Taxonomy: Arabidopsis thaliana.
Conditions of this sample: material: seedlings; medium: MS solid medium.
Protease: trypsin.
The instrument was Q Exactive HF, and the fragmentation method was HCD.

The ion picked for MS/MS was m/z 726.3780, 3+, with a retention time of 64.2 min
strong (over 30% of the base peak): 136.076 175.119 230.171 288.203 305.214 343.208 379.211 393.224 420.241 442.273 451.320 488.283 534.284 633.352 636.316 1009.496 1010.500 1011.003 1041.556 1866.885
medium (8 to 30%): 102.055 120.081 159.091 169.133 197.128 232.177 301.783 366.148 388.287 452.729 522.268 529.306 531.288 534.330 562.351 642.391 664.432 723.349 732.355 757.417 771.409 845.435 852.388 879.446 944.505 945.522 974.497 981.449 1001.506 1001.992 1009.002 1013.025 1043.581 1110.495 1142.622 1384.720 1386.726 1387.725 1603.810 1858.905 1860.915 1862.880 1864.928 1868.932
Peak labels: [(102.055, "immonium E"), (120.081, "immonium F"), (175.119, "y1"), (305.214, "cleaved tag"), (393.224, "y3"), (420.241, "b1"), (522.268, "y4"), (534.330, "y6^2+"), (636.316, "b3"), (723.349, "b4"), (771.409, "y10^2+"), (852.388, "b5"), (879.446, "y12^2+")]
Shortlist:
1. (+304.21)-DTDSEEELK(+304.21)EAFR (prob. 99%)
Modifications: a TMTpro tag on the N-terminus and a TMTpro tag on K9
Elemental formula: C81[13C]14H151N19[15N]4O34
Precursor error: -1.1 ppm
Explained intensity: 22%
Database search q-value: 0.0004
Neutral mass: 2176.112 Da
Probably mixed in: (+304.21)-HSIDM(+15.99)ETPVLEDALER, 3+, precursor 725.70. Ions: y4 488.283, b2 529.306, b3 642.391, y6 732.355, b4 757.417, y7 845.435, y8 944.505, y9 1041.556